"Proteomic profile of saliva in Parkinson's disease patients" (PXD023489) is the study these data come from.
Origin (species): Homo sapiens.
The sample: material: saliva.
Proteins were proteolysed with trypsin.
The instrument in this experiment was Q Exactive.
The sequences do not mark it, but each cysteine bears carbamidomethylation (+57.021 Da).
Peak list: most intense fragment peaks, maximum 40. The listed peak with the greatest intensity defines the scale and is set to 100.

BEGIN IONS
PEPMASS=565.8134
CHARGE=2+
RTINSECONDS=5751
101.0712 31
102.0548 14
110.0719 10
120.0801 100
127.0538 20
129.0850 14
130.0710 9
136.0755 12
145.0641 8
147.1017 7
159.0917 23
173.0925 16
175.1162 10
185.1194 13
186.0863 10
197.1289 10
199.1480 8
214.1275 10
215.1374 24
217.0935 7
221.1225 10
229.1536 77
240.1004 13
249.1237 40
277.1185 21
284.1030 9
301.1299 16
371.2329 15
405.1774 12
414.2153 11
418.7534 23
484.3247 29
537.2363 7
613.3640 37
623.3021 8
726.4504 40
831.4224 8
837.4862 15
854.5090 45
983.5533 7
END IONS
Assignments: 101.0712 Imm-Q | 102.0548 Imm-E | 120.0801 Imm-F | 197.1289 y2-H2O | 215.1374 y2 | 249.1237 a2 | 277.1185 b2 | 405.1774 b3 | 418.7534 y7-H2O(2+) | 484.3247 y4 | 613.3640 y5 | 726.4504 y6 | 837.4862 y7-NH3 | 854.5090 y7 | 983.5533 y8
Rank 1: FEQLELRPV 99%
Modified residues: none
Elemental formula: C52H83N13O15
Mass error: -0.8 ppm
Bonds covered: 6 of 8
Observed mass: 1129.612 Da
Cleavage: one end was not made by the enzyme
Order taken from the database: L6-R7, P8-V9